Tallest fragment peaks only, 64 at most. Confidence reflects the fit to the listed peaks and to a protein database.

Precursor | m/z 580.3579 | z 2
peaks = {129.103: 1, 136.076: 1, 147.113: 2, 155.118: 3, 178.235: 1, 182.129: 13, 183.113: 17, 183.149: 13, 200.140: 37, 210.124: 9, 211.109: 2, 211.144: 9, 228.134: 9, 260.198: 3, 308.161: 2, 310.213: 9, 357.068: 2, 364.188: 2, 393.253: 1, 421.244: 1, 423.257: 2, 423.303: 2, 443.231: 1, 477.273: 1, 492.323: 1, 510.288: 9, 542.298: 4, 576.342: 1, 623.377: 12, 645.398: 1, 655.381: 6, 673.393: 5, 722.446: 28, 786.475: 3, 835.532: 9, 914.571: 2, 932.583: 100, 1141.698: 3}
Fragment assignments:
ion	m/z
y8+	932.583
a2+	200.140
y6+	722.446
internal PI-CO	183.149
y5+	623.377
b2-H2O+	210.124
y4+	510.288
y7+	835.532
b2+	228.134
internal PI	211.144
internal VPI	310.213
internal PIVISY	673.393
y2+	260.198
b2-NH3+	211.109
y1+	147.113
b3-NH3+	308.161
y3+	423.257
y8-H2O+	914.571
internal ISY	364.188
b4-NH3+	421.244
y1-H2O+	129.103
Imm-Y	136.076
internal ISYL	477.273
Candidates:
1. QVPIVISYLK (0.99)
Mods: none
Elemental formula: C56H94N12O14
Theoretical neutral mass: 1158.7012 Da
Precursor error: +0.0 ppm
Share of listed intensity explained: 82%
Cleavages seen: 8 of 9
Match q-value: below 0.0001
From protein: E3 UFM1-protein ligase 1 homolog (LOC113497894, A0A7E5VYR9)
Residues: 702-711
Organism: Trichoplusia ni
Order not shown by the fragments: Q1-V2

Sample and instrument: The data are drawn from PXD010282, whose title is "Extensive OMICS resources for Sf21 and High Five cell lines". The study covers Spodoptera frugiperda and Trichoplusia ni. Sample details: strain: High Five; material: cells; extract: tryptic peptides, high pH reversed-phase prefractionated; method: MaxQuant Andromeda peak list, HCD FTMS. Protease used: trypsin. Note that fragments of known charge are reported as if singly charged.